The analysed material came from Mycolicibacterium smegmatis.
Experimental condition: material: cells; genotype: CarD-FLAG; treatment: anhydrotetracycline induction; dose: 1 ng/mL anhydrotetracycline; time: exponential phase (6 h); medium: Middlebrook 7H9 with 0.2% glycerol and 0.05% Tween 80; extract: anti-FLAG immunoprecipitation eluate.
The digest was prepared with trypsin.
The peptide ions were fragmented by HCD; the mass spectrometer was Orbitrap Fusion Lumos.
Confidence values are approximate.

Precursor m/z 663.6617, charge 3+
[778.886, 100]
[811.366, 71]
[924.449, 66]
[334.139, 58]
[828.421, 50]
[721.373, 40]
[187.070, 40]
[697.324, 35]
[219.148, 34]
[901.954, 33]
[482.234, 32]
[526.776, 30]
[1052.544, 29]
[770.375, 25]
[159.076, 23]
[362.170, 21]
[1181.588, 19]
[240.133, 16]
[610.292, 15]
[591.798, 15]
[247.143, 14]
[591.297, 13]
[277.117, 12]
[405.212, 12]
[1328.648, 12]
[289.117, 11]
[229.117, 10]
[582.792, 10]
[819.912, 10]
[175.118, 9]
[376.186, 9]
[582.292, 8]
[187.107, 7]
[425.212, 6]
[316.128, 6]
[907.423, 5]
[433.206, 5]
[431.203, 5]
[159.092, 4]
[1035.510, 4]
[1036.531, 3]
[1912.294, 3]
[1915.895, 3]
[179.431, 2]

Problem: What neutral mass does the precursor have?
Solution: 1987.963 Da, i.e. (m/z − 1.00728) × 3.

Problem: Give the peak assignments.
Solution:
y1 +R: 175.118
y3 +YS: 425.212
y4 +G: 482.234
y5 +Q: 610.292
y6 +S: 697.324
y7 +N: 811.366
y8 +L: 924.449
y9 +K: 1052.544
y9^2: 526.776
y10 +E: 1181.588
y10^2: 591.297
y11 +F: 1328.648
y12^2 +L: 721.373
y13^2 +D: 778.886
y14^2 +V: 828.421
y15^2 +F: 901.954
b2 +GE: 187.070
b3 +F: 334.139
b4 +V: 433.206
y8-NH3: 907.423
y9-NH3: 1035.510
y10-H2O^2: 582.292
y13-NH3^2: 770.375
y14-NH3^2: 819.912
b3-H2O: 316.128
a2: 159.076
a4: 405.212
internal FV-CO: 219.148
internal DL: 229.117
internal FV: 247.143
internal EF: 277.117
internal FVD: 362.170
internal EFV: 376.186
y10-H2O^2 M+1: 582.792
y10^2 M+1: 591.798

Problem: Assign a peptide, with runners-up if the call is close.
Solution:
- GEFVDLFEKLNSQGYSR	99%